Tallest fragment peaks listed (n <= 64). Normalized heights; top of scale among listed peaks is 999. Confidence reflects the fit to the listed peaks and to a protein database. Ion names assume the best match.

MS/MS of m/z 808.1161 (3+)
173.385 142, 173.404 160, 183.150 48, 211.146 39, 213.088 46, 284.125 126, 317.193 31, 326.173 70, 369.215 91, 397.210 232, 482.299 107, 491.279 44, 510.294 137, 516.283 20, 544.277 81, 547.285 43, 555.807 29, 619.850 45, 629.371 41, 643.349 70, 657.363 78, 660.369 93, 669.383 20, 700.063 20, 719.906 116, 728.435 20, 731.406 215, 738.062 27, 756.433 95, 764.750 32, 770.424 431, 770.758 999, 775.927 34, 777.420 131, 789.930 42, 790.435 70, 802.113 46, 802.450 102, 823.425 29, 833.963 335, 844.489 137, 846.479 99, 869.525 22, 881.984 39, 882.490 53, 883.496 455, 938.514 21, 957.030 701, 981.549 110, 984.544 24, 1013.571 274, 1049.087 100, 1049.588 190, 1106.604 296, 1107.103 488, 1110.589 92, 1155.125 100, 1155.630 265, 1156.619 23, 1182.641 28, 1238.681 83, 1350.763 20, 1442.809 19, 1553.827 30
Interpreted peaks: a2 = 183.150; b2 = 211.146; PD internal = 213.088; PDA internal = 284.125; y3 = 317.193; b3 = 326.173; a4 = 369.215; b4 = 397.210; a5 = 482.299; y9++ = 491.279; b5 = 510.294; PDALF internal = 544.277; y5 = 547.285; y10++ = 555.807; y11++ = 619.850; a6 = 629.371; y6-NH3 = 643.349; b6 = 657.363; y6 = 660.369; y12++ = 669.383; y13++ = 719.906; a7 = 728.435; y7 = 731.406; b7 = 756.433; y21+++ = 770.424; y21+++ M+1 = 770.758; y14++ = 777.420; b14++ = 789.930; b14++ M+1 = 790.435; precursor-H2O+++ = 802.113; precursor-NH3+++ = 802.450; y15++ = 833.963; y8 = 844.489; b15++ = 846.479; b8 = 869.525; b16++ = 881.984; b16++ M+1 = 882.490; y16++ = 883.496; y17++ = 957.030; y9 = 981.549; b9 = 984.544; y18++ = 1013.571; y19++ = 1049.087; y19++ M+1 = 1049.588; y20++ = 1106.604; y20++ M+1 = 1107.103; y10 = 1110.589; y21++ = 1155.125; y21++ M+1 = 1155.630; y11 = 1238.681; y14 = 1553.827
Sequence: LPDALFVIDTVKEHLALTEAAR
Probability: 0.99
Calculated monoisotopic mass: 2421.3268 Da
Precursor error: -0.1 ppm
Order not fixed by the main ion series: T18-E19, A20-R22

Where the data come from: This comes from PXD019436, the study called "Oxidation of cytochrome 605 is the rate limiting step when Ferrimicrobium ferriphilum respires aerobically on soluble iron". The sample material stems from Ferrimicrobium acidiphilum DSM 19497. Recorded for this sample: run type: fraction series; strain: DSM 19497; material: cells; fraction: basic reverse phase fraction 05. Cleaved with trypsin. Tandem mass spectra were obtained on Orbitrap Fusion by means of HCD fragmentation.